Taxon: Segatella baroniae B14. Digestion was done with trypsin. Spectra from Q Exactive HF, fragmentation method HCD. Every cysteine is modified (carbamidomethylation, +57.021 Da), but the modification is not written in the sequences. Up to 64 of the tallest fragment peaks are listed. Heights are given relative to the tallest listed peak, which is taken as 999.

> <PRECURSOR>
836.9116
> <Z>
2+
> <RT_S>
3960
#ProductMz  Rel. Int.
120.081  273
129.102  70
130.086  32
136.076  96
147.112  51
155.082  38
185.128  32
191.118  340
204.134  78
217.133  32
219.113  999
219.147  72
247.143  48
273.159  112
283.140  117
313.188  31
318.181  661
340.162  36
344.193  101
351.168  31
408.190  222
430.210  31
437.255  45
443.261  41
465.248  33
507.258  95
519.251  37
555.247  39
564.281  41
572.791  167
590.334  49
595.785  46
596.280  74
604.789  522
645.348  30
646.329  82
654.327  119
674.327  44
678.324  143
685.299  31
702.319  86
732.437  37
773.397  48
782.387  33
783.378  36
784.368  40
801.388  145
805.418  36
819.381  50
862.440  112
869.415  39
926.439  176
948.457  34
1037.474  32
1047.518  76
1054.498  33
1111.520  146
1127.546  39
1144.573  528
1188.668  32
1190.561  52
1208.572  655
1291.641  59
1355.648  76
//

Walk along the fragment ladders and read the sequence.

The precursor at m/z 836.9116, charge 2+, has a neutral mass of 1671.809 Da.

y series, read from the C-terminus, beginning at water plus a proton (19.018):
y1 147.112: +128.094 = K
y2 204.134: +57.022 = G
y3 351.168: +147.034 = M(+15.99)
y4 408.190: +57.022 = G
y5 507.258: +99.068 = V
y6 654.327: +147.069 = F
y7 782.387: +128.060 = Q
y8 869.415: +87.028 = S
y9 926.439: +57.024 = G
y10 1054.498: +128.059 = Q
y11 1111.520: +57.022 = G
y12 1208.572: +97.052 = P
y13 1355.648: +147.076 = F
Whole peptide (MH+) minus the last y ion: 317.17 = an open gap

Reading from the N-terminal end, the b series starts at a proton (1.007):
b2 219.113: +218.106 = possibly A + F (order not shown)
b3 318.181: +99.068 = V
b4 465.248: +147.067 = F

These singly charged ions give only part of the sequence: [gap 218.106]VFPGQGSQFVGM(ox)GK.

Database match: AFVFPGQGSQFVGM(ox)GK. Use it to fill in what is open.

Gap 218.106 -> AF (218.106)
Whole peptide: calculated 1671.808 Da, measured 1671.809.

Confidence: very high, 99%
Ion assignments: b2 at 219.113; b3 at 318.181; y12 at 1208.572; y12-CH4SO at 1144.573; y12²⁺ at 604.789; a2 at 191.118; Imm-F at 120.081; y4 at 408.190; y9 at 926.439; y12-CH4SO²⁺ at 572.791; y11 at 1111.520; y15²⁺ at 801.388; y13²⁺ at 678.324; y6 at 654.327; internal PGQ at 283.140; y9-CH4SO at 862.440; y4-CH4SO at 344.193; y5 at 507.258; y13-CH4SO²⁺ at 646.329; y2 at 204.134; y13 at 1355.648; y11-CH4SO at 1047.518; y12-NH3²⁺ at 596.280; internal FV-CO at 219.147; y1-H2O at 129.102; y13-CH4SO at 1291.641; y12-H2O at 1190.561; y1 at 147.112; internal FV at 247.143; y12-H2O²⁺ at 595.785; a4 at 437.255; y5-CH4SO at 443.261; y8 at 869.415; internal PG at 155.082; internal PGQG at 340.162; y8-CH4SO at 805.418; y10 at 1054.498; y7 at 782.387; b4 at 465.248; y10-NH3 at 1037.474; y1-NH3 at 130.086; y3 at 351.168; internal FPGQ at 430.210